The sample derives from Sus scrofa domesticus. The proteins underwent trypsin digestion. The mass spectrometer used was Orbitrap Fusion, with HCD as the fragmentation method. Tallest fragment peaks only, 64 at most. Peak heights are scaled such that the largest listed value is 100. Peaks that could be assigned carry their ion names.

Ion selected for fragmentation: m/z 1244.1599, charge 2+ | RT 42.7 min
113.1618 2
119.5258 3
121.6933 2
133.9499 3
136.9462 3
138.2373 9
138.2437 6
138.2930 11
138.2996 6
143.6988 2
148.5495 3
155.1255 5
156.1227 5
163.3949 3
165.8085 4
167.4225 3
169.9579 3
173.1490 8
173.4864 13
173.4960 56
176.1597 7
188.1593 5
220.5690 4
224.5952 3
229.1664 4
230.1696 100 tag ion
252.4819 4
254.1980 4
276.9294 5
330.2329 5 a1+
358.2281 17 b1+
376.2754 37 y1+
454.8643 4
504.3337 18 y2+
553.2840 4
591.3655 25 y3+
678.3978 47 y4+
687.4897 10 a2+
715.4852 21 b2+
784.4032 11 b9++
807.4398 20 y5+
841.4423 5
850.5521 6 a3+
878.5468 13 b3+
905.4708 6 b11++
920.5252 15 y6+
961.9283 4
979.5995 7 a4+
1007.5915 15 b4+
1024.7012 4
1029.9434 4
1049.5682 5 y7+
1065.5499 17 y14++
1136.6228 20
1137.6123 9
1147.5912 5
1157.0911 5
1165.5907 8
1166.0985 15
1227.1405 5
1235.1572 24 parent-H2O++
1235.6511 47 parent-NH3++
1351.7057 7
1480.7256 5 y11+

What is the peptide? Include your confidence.
(+229.16)-QK(+229.16)YEESQSELESSQK(+229.16) (0.99)

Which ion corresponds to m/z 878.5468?
mz=878.5468; ion=b3+; description=the first 3 residues (QKY), charge 1+

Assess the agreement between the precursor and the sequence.
The theoretical value, m/z 1244.1627, yields a relative error of -2.3 ppm.

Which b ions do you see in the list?
b1, b2, b3, b4, b9 and b11.